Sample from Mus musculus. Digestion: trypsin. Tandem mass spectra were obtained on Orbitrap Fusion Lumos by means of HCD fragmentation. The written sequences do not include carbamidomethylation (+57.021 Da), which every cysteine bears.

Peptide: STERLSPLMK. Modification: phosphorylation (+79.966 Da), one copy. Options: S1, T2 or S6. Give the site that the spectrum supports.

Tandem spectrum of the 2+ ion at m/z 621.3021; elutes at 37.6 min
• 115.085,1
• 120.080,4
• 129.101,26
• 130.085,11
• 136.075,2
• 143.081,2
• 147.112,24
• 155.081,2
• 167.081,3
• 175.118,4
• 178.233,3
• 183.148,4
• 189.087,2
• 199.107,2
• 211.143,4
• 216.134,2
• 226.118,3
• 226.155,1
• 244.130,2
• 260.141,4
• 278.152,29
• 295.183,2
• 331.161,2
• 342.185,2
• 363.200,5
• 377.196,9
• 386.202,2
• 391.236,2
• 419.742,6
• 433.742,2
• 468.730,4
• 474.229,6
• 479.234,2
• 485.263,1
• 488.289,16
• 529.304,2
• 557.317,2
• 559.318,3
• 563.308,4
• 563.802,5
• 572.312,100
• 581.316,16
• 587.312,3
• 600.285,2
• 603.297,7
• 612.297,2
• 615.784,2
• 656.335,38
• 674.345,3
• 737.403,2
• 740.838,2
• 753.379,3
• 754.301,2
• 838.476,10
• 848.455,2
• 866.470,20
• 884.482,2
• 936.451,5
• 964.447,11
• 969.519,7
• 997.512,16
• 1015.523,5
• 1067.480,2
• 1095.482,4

b2 at 189.087, b4 at 474.229 and b5 at 587.312 can be explained by S6 but not by T2. On the basis of b2 at 189.087, b4 at 474.229 and b5 at 587.312, the site that fits is S6, not S1. Modification site S6, peptide STERLS(ph)PLMK.

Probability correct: 99%
Annotation: 147.112 y1, 278.152 y2, 391.236 y3, 488.289 y4, 189.087 b2, 474.229 b4, 587.312 b5, 964.447 b8, 1095.482 b9, 129.101 y1-H2O, 130.085 y1-NH3, 260.141 y2-H2O, 656.335 b6-H3PO4, 753.379 b7-H3PO4, 377.196 b7-H3PO4²⁺, 866.470 b8-H3PO4, 433.742 b8-H3PO4²⁺, 997.512 b9-H3PO4, 559.318 a5, 936.451 a8, 572.312 p-H3PO4²⁺, 612.297 p-H2O²⁺, 183.148 PL-CO internal, 211.143 PL internal, 342.185 PLM internal